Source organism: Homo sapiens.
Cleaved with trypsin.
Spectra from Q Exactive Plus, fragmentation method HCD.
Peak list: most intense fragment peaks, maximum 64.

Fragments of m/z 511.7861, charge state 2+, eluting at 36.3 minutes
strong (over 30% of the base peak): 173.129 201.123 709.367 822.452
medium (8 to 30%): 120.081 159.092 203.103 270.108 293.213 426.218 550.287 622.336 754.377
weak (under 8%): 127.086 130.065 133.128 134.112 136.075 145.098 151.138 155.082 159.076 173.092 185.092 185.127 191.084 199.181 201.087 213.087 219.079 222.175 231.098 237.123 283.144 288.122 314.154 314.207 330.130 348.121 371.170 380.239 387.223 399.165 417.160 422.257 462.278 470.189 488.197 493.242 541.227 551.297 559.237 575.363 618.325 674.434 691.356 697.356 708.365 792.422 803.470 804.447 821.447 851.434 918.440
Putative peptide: SLLSAEEAAK(+4) (confident)
PTMs: a SILAC label on K10 | Elemental formula: C43H71[2H]4N11O17 | Cleavages seen: 8 of 9 | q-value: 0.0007 | From protein: Staphylococcal nuclease domain-containing protein 1 (SND1, Q7KZF4) | Residues: 642-651
Peak assignments: 173.129 [a2], 709.367 [y7], 201.123 [b2], 822.452 [y8], 622.336 [y6], 293.213 [y3], 551.297 [y5], 422.257 [y4], 222.175 [y2], 151.138 [y1], 330.130 [int(AEE)], 173.092 [int(AE-CO)], 417.160 [int(SAEE)], 804.447 [y8-H2O], 133.128 [y1-H2O], 314.207 [b3], 134.112 [y1-NH3], 201.087 [int(AE)], 159.076 [int(SA)], 691.356 [y7-H2O]